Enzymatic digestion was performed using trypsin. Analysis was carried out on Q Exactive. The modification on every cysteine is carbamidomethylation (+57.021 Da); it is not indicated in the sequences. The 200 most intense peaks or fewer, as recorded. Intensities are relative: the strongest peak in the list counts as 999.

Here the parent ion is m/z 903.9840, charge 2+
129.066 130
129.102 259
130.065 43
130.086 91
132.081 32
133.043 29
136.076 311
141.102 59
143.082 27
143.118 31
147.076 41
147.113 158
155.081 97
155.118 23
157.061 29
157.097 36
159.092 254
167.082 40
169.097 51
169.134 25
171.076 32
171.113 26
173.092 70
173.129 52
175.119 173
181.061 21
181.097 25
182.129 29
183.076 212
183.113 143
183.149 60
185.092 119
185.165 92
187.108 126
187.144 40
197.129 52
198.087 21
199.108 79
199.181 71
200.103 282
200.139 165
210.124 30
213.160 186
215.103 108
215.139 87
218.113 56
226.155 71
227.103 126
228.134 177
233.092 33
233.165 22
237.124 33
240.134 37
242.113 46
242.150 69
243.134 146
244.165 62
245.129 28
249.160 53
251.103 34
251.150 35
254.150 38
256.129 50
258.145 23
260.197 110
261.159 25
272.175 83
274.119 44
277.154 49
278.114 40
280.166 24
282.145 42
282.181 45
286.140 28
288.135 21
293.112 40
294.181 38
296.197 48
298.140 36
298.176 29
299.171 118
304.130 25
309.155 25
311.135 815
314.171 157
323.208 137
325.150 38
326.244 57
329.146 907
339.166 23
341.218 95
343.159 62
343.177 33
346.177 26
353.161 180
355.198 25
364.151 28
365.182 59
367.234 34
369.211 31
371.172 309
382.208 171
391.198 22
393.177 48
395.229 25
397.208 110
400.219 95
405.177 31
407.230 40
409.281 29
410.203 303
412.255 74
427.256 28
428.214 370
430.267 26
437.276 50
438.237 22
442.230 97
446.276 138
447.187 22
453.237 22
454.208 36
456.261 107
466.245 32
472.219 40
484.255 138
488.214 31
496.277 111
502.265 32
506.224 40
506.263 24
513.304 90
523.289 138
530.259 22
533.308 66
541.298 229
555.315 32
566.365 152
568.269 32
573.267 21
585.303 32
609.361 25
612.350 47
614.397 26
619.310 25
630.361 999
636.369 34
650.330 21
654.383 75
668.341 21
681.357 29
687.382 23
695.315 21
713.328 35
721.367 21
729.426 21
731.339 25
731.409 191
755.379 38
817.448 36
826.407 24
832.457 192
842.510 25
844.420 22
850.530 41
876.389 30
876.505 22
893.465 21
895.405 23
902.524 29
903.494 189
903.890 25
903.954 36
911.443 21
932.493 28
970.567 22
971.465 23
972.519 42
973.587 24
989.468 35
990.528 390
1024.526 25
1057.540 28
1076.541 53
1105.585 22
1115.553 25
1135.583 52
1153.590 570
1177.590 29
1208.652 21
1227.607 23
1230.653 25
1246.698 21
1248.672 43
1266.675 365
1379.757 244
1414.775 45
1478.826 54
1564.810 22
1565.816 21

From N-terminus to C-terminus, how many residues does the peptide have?
It has 16 residues.

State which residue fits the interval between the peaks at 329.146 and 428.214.
A residue mass of 99.068, that of valine (V), matches the observed gap of 99.068.

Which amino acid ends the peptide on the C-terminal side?
It is lysine (K).

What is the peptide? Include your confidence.
EAQVLLYSATTPSWIK
Posterior probability: 0.99
Also possible: none

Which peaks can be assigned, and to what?
- 630.361: y5
- 329.146: b3
- 311.135: b3-H2O
- 1153.590: y10
- 990.528: y9
- 428.214: b4
- 1266.675: y11
- 136.076: immonium Y
- 371.172: PSW internal
- 410.203: b4-H2O
- 200.103: AQ internal
- 129.102: y1-H2O
- 159.092: immonium W
- 1379.757: y12
- 541.298: b5
- 183.076: b2-H2O
- 832.457: y7
- 731.409: y6
- 213.160: VL internal
- 353.161: PSW-H2O internal
- 228.134: QV internal
- 200.139: QV-CO internal
- 147.113: y1
- 446.276: y3
- 523.289: b5-H2O
- 484.255: PSWI internal
- 185.092: PS internal
- 299.171: AQV internal
- 260.197: y2
- 341.218: QVL internal
- 400.219: a4
- 185.165: VL-CO internal
- 130.086: y1-NH3
- 513.304: a5
- 199.108: TP internal
- 654.383: b6
- 412.255: AQVL internal
- 173.092: a2
- 533.308: y4
- 326.244: VLL internal
- 1478.826: y13
- 249.160: LY-CO internal
- 1135.583: y10-H2O
- 277.154: LY internal
- 612.350: y5-H2O
- 274.119: SW internal
- 1248.672: y11-H2O
- 972.519: y9-H2O
- 472.219: TPSW internal
- 167.082: PS-H2O internal
- 817.448: b7
- 157.097: PS-CO internal
- 251.103: YS internal
- 636.369: b6-H2O
- 233.092: YS-H2O internal
- 286.140: TPS internal
- 171.113: TP-CO internal
- 181.097: TP-H2O internal

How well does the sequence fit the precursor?
The calculated m/z is 903.9855, so the error is -1.6 ppm.

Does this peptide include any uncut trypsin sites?
The peptide contains none.

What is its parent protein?
RNA helicase (PF3D7_0504400, Q8I457), residues 363 to 378.